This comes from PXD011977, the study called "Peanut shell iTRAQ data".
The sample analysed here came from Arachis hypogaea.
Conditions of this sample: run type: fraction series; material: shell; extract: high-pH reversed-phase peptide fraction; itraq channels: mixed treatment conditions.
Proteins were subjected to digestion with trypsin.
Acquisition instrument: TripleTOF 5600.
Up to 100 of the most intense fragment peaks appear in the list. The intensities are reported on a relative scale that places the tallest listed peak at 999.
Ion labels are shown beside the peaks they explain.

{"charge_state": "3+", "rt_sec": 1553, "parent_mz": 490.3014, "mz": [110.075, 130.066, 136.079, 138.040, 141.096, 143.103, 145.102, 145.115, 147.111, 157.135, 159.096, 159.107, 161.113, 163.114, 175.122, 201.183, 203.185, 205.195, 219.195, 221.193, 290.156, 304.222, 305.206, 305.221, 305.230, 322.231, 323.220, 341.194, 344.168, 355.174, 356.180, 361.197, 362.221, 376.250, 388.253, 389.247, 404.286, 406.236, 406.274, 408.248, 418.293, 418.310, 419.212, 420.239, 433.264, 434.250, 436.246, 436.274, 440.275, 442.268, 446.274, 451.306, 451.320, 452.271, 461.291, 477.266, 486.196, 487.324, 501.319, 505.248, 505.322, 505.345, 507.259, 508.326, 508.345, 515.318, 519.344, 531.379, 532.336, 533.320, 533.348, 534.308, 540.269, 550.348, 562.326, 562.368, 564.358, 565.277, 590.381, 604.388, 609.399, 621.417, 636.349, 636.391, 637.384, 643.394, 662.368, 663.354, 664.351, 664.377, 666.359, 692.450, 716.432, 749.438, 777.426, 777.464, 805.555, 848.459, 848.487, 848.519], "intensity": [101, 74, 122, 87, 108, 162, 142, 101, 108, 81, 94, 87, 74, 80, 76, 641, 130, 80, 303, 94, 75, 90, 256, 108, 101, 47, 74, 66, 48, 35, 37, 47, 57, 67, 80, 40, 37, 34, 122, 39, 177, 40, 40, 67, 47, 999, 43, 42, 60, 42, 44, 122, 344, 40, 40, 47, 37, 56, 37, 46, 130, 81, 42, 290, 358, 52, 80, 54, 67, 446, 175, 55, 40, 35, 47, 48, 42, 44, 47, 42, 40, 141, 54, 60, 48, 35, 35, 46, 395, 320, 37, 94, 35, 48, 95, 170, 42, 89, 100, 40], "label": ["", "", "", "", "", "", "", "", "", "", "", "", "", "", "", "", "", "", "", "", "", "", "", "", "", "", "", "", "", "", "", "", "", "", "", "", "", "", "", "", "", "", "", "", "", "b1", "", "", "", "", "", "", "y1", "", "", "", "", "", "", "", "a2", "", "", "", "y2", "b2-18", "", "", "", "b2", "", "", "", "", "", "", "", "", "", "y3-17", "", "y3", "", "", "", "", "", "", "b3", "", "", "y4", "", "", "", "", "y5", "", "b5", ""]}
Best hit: (+304.21)-EVMLALGK(+304.21)
ID confidence: 0.99
Chemical formula: C52[13C]14H117N15[15N]2O17S | Mass error: -8.2 ppm | Share of listed intensity explained: 29% | Bond coverage: 7 of 7 | Measured neutral mass: 1467.882 Da